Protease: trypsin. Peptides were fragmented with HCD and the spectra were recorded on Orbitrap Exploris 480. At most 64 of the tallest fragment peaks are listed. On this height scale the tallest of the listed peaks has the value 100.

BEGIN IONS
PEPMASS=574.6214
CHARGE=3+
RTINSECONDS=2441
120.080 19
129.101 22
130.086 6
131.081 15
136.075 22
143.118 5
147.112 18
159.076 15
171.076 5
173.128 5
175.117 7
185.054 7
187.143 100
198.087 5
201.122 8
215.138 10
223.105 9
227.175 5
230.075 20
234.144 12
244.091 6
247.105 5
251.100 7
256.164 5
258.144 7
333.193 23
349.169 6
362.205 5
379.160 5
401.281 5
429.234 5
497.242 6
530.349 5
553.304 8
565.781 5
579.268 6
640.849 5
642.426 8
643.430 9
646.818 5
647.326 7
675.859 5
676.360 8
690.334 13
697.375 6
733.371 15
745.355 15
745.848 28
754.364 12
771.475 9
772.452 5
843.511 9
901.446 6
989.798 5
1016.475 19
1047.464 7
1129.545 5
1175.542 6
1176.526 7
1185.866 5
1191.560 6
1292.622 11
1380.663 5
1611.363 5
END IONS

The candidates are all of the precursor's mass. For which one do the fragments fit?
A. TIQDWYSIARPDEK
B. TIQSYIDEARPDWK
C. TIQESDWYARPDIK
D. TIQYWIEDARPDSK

Candidate B. Count the b and y ions that match: 4 for A, 10 for B, 4 for C and 6 for D.

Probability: 99%
Identified fragments: {"y1": 147.112, "y2": 333.193, "y7": 901.446, "y8": 1016.475, "y9": 1129.545, "y10": 1292.622, "y10^2": 646.818, "y11^2": 690.334, "y12^2": 754.364, "b2": 215.138, "y1-H2O": 129.101, "y1-NH3": 130.086, "y12-H2O^2": 745.355, "y12-NH3^2": 745.848, "a2": 187.143, "internal SY-CO": 223.105, "internal SY": 251.100, "internal QSY": 379.160, "immonium Y": 136.075}